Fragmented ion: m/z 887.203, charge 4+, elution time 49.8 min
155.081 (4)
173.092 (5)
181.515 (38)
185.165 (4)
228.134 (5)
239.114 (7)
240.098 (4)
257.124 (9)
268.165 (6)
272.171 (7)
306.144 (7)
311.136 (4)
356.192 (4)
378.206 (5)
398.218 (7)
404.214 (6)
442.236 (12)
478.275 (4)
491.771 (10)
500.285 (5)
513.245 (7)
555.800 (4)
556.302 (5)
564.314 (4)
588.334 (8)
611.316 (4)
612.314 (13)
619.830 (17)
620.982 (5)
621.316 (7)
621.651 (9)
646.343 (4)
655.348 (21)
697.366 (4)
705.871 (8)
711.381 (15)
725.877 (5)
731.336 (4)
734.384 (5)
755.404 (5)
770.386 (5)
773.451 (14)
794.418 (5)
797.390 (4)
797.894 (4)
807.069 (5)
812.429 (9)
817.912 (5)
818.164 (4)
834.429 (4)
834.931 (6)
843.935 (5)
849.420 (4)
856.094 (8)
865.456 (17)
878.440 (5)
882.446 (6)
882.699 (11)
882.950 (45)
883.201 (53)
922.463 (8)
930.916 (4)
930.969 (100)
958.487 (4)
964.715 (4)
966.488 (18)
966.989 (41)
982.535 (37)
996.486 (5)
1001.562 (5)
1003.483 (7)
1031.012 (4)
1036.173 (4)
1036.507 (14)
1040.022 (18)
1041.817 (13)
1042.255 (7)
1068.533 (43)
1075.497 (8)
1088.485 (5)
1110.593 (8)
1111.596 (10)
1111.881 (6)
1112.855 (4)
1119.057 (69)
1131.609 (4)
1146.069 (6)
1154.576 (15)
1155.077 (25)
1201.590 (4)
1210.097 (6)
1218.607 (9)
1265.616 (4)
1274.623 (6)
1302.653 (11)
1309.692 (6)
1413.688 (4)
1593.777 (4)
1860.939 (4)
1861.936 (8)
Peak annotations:
404.214: y3
588.334: y5
773.451: y7
1001.562: y9
1302.653: y12
1593.777: y14
797.390: y14^2+
882.446: y16^2+
1860.939: y17
930.969: y17^2+
620.982: y17^3+
966.488: y18^2+
1040.022: y19^2+
1068.533: y20^2+
1119.057: y21^2+
1154.576: y22^2+
1218.607: y23^2+
398.218: b3
513.245: b4
257.124: b4^2+
612.314: b5
711.381: b6
356.192: b6^2+
812.429: b7
442.236: b8^2+
982.535: b9
491.771: b9^2+
1110.593: b10
555.800: b10^2+
619.830: b11^2+
1309.692: b12
655.348: b12^2+
705.871: b13^2+
734.384: b14^2+
1413.688: y13-NH3
922.463: y17-NH3^2+
1031.012: y19-H2O^2+
1146.069: y22-NH3^2+
1210.097: y23-NH3^2+
794.418: b7-H2O
865.456: b8-H2O
611.316: b11-NH3^2+
646.343: b12-H2O^2+
834.429: b16-H2O^2+
882.699: precursor-H2O^4+
882.950: precursor-NH3^4+
155.081: int PG
173.092: int TA
228.134: int VQ
268.165: int PGL
306.144: int TGF
621.316: y17^3+ iso1
621.651: y17^3+ iso2
797.894: y14^2+ iso1
834.931: b16-H2O^2+ iso1
883.201: precursor-NH3^4+ iso1
966.989: y18^2+ iso1
1111.596: b10 iso1
1155.077: y22^2+ iso1
1861.936: y17 iso1
Top hit: FLHDVVTAVQQATGFAPGLYQGDELDGKAIQEK - secure
PTMs: none; Chemical formula: C159H245N41O51; Matched intensity: 77%; Bonds covered: 21 of 32; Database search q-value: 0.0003; Organism: Chlamydomonas reinhardtii; Order not fixed by the main ion series: F1-H3, G18-L19, Y20-Q21, G22-E24, L25-D26, G27-K28, A29-I30, Q31-K33

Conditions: organism=Chlamydomonas reinhardtii. Proteins were proteolysed with trypsin. The instrument was Orbitrap Eclipse.